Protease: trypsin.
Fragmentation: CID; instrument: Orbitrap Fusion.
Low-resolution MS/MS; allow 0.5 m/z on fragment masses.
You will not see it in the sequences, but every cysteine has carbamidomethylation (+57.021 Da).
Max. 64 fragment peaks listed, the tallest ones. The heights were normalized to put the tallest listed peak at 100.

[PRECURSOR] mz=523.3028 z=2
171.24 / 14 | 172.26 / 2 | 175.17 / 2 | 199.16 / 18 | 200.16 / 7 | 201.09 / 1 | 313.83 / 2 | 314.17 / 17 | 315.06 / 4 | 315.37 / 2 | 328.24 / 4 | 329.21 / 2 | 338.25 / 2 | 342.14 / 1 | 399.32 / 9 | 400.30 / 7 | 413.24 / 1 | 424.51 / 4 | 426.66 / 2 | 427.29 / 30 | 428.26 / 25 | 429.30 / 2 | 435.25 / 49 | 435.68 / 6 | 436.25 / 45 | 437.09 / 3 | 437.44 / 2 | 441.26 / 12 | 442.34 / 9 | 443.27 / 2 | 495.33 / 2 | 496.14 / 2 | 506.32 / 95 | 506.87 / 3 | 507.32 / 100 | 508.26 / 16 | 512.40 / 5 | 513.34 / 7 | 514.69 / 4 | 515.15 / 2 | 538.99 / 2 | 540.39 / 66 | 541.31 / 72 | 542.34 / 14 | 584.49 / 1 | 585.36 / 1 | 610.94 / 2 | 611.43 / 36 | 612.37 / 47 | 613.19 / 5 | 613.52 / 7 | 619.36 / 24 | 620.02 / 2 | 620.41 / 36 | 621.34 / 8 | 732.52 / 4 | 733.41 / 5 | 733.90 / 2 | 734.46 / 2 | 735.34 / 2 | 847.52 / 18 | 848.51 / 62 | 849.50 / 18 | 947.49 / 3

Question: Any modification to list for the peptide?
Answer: Negative.

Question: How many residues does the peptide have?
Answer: 9 residues in total.

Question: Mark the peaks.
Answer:
  175.17 y(1)
  435.25 y(3)
  506.32 y(4)
  619.36 y(5)
  732.52 y(6)
  847.52 y(7)
  424.51 y(7)++
  199.16 b(2)
  314.17 b(3)
  427.29 b(4)
  540.39 b(5)
  611.43 b(6)
  171.24 a(2)
  399.32 a(4)
  512.40 a(5)

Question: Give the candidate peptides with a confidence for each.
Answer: PTDLLAFLR [high, 99%]

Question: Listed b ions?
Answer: b2, b3, b4, b5 and b6.

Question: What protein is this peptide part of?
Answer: Rubisco LSMT substrate-binding domain-containing protein (AB1Y20_015002, A0AB34K199), residues 360 to 368.

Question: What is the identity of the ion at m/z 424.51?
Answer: m/z 424.51, ion y(7)++, the last 7 residues (DLLAFLR), charge 2+.

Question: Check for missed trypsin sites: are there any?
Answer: Zero missed sites.